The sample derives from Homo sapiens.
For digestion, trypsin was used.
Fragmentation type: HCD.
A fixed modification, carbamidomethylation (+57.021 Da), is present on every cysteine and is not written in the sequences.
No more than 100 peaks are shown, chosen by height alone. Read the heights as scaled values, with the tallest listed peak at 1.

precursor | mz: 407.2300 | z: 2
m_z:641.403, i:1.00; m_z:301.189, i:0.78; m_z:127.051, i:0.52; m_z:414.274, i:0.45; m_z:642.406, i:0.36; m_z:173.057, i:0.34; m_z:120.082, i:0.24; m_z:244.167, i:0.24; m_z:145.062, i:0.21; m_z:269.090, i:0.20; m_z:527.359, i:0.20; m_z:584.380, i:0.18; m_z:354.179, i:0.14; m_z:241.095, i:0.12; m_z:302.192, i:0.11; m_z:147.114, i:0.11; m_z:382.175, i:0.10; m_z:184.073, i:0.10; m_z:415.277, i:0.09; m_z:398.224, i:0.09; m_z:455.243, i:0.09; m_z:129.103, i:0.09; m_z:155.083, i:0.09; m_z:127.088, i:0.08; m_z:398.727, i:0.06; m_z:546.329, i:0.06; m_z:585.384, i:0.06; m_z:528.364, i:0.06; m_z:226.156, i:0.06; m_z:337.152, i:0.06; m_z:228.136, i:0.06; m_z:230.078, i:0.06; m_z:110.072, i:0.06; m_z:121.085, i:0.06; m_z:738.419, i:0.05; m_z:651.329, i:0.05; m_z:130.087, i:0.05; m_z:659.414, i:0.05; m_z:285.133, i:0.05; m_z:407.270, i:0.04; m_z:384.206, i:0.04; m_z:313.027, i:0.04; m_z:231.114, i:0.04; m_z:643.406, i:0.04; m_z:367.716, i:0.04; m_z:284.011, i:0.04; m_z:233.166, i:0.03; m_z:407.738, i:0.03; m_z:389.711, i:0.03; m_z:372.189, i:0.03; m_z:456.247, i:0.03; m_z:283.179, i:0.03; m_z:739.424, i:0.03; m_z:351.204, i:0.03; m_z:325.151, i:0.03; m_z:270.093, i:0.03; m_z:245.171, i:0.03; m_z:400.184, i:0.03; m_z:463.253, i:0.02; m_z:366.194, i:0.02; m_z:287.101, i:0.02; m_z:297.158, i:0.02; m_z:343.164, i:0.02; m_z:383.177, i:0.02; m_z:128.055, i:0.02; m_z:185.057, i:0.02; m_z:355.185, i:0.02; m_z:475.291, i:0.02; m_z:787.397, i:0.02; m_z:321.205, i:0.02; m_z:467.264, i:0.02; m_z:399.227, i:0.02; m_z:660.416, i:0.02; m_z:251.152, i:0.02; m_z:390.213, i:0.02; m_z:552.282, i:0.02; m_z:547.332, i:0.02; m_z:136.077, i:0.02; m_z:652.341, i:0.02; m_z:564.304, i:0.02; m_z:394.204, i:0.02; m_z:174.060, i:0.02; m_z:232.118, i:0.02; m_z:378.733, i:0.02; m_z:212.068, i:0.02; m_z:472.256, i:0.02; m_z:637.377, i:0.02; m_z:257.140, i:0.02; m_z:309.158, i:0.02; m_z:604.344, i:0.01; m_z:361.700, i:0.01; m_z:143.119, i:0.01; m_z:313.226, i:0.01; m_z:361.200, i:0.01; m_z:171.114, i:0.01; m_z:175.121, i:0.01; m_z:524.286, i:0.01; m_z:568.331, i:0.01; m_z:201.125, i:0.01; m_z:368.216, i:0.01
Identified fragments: y1+ = 147.114, y2+ = 244.167, y3+ = 301.189, y4+ = 414.274, y5+ = 527.359, y6+ = 584.380, y7+ = 641.403, y7++ = 321.205, b2+ = 173.057, b3+ = 230.078, b4+ = 287.101, b5+ = 400.184, y1-H2O+ = 129.103, y1-NH3+ = 130.087, y2-H2O+ = 226.156, y3-H2O+ = 283.179, y8-H2O+ = 738.419, b3-H2O+ = 212.068, b4-H2O+ = 269.090, b5-H2O+ = 382.175, b7-H2O+ = 552.282, a2+ = 145.062, a5+ = 372.189, parent-H2O++ = 398.224, GP-CO internal = 127.088, GL-CO internal = 143.119, GP internal = 155.083, GL internal = 171.114, GGL internal = 228.136, DGGL internal = 343.164, b2+ iso1 = 174.060, y2+ iso1 = 245.171, b4-H2O+ iso1 = 270.093, y3+ iso1 = 302.192, b5-H2O+ iso1 = 383.177, parent-H2O++ iso1 = 398.727, parent-H2O++ iso2 = 399.227, y4+ iso1 = 415.277, y5+ iso1 = 528.364, y6+ iso1 = 585.384, y7+ iso1 = 642.406, y7+ iso2 = 643.406, y8-H2O+ iso1 = 739.424
Top hit: GDGGLIGPK, 99%
Formula: C35H60N10O12
Calculated monoisotopic mass: 812.4392 Da
Explained intensity: 68%
Bond coverage: 7 of 8
Protein match: Macrophage receptor MARCO (MARCO, Q9UEW3)
Position in protein: 232-240
Species: Homo sapiens